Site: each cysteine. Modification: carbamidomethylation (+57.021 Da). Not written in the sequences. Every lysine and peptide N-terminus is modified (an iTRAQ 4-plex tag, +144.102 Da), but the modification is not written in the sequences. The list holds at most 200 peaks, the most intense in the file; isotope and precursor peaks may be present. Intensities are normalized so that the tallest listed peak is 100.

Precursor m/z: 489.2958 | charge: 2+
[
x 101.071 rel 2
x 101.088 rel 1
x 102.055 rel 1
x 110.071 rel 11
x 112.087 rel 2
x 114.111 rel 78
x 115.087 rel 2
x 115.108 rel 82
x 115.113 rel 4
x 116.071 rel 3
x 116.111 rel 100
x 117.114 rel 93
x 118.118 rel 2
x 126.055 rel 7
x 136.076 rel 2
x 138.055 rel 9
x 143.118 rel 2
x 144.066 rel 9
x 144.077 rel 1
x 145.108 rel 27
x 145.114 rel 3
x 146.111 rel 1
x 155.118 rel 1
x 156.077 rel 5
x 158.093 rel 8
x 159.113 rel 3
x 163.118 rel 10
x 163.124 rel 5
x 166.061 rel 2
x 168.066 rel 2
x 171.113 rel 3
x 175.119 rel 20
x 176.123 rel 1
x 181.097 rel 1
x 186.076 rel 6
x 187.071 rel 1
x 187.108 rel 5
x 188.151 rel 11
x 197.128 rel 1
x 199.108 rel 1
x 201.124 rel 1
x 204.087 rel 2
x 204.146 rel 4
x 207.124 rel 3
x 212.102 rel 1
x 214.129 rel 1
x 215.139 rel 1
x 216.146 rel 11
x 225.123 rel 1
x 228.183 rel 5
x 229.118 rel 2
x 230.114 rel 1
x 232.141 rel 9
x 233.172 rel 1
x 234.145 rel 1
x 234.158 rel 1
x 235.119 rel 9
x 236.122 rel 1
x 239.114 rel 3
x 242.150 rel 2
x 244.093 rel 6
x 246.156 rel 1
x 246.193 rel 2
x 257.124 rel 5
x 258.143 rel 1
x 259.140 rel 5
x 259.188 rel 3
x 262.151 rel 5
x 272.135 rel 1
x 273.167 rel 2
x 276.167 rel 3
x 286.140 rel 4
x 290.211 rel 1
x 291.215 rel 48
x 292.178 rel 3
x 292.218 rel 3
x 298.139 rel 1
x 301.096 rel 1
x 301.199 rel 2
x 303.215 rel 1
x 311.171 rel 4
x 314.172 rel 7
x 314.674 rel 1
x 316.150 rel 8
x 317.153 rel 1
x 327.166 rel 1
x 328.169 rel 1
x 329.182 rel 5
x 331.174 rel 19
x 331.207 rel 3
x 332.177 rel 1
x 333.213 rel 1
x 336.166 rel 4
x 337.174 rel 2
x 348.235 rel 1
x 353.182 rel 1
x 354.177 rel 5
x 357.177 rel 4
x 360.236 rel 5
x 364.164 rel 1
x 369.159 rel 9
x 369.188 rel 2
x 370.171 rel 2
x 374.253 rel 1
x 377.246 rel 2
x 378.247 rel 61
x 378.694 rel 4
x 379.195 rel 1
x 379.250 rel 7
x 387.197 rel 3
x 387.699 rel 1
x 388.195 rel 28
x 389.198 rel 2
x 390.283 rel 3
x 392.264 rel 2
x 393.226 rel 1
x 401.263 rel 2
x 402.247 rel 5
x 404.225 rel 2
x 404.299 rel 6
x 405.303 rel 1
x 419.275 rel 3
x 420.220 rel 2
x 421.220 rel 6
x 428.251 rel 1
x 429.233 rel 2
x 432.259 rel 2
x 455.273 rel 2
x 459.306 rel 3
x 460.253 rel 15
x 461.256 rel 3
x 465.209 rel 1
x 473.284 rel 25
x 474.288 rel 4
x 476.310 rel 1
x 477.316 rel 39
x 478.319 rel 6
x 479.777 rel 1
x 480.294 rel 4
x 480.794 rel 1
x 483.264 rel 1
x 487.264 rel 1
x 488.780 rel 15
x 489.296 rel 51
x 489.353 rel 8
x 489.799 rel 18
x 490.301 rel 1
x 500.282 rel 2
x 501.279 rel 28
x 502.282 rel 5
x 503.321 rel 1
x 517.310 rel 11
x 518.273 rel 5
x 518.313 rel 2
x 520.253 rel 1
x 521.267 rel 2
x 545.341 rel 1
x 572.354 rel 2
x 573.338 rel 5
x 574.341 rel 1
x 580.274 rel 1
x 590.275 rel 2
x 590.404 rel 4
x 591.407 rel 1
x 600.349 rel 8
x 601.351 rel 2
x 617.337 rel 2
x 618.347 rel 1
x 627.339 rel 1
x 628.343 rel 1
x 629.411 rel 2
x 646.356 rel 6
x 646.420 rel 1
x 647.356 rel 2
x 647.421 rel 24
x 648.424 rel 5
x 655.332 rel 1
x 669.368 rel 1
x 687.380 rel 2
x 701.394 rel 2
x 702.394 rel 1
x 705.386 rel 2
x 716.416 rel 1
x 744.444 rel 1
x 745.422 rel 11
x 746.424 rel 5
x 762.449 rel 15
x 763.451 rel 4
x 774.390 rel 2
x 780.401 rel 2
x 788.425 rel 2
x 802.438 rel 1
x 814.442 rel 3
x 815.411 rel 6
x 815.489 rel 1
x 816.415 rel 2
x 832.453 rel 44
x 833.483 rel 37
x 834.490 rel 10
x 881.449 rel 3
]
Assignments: 291.215 y1, 378.247 y2, 477.316 y3, 590.404 y4, 647.421 y5, 762.449 y6, 216.146 b1, 331.174 b2, 388.195 b3, 501.279 b4, 600.349 b5, 687.380 b6, 360.236 y2-H2O, 459.306 y3-H2O, 629.411 y5-H2O, 744.444 y6-H2O, 745.422 y6-NH3, 483.264 b4-H2O, 669.368 b6-H2O, 188.151 a1, 473.284 a4, 572.354 a5, 480.294 precursor-H2O²⁺, 489.296 precursor²⁺, 286.140 DGI internal, 145.108 cleaved tag, 114.111 tag reporter, 115.108 tag reporter, 115.113 tag reporter, 116.111 tag reporter, 117.114 tag reporter, 118.118 tag reporter iso1, 146.111 cleaved tag iso1, 292.218 y1 iso1, 332.177 b2 iso1, 379.250 y2 iso1, 389.198 b3 iso1, 474.288 a4 iso1, 478.319 y3 iso1, 480.794 precursor-H2O²⁺ iso1, 489.799 precursor²⁺ iso1, 490.301 precursor²⁺ iso2, 502.282 b4 iso1, 591.407 y4 iso1, 601.351 b5 iso1, 648.424 y5 iso1, 746.424 y6-NH3 iso1, 763.451 y6 iso1
Leading candidate: ADGIVSK
Match probability: 0.99
Formula: C37[13C]6H76N10[15N]2O13 | Intensity explained: 61% | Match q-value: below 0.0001

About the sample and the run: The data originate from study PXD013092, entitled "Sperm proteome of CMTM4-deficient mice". Taxon: Mus musculus. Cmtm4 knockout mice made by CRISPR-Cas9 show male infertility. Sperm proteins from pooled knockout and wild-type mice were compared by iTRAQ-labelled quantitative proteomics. Proteolysis: trypsin. The peptides were measured on Q Exactive.